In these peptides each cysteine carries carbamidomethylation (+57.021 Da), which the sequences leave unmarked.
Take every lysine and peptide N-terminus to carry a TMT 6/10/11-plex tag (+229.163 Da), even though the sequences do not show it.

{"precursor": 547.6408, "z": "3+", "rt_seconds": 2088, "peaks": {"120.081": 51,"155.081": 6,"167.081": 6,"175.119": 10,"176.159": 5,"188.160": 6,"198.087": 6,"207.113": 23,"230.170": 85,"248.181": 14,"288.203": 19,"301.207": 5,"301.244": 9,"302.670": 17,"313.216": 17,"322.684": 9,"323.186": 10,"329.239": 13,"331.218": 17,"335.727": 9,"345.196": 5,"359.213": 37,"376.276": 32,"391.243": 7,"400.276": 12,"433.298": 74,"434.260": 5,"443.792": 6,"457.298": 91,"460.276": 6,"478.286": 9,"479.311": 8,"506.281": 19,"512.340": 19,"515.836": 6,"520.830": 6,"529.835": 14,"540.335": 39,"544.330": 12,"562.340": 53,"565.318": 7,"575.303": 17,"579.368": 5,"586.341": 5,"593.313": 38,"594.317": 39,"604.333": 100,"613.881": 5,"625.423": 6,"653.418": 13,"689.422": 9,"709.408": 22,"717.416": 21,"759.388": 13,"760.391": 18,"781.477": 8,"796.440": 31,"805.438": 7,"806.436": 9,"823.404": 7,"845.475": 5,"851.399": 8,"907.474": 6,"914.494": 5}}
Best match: VAGM[+15.9949]LQSFEGK
Probability correct: 99%
PTMs: oxidation on M4 | Monoisotopic mass: 1639.9009 Da | Matched intensity: 58% | Bond coverage: 10 of 10 | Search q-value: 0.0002 | Neutral mass: 1639.901 Da | Residues the ladder does not order: none
What each peak is: 376.276 is y1 | 433.298 is y2 | 562.340 is y3 | 709.408 is y4 | 796.440 is y5 | 329.239 is b1 | 400.276 is b2 | 457.298 is b3 | 604.333 is b4 | 717.416 is b5 | 845.475 is b6 | 544.330 is y3-H2O | 907.474 is y6-NH3 | 540.335 is b4-CH4SO | 653.418 is b5-CH4SO | 781.477 is b6-CH4SO | 914.494 is b7-H2O | 301.244 is a1 | 689.422 is a5 | 120.081 is immonium F | 230.170 is cleaved tag

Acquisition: The origin of the sample is Rattus norvegicus. Recorded for this sample: material: whole brain. The peptides result from digestion with trypsin. The peptide ions were fragmented by HCD; the mass spectrometer was Orbitrap Fusion.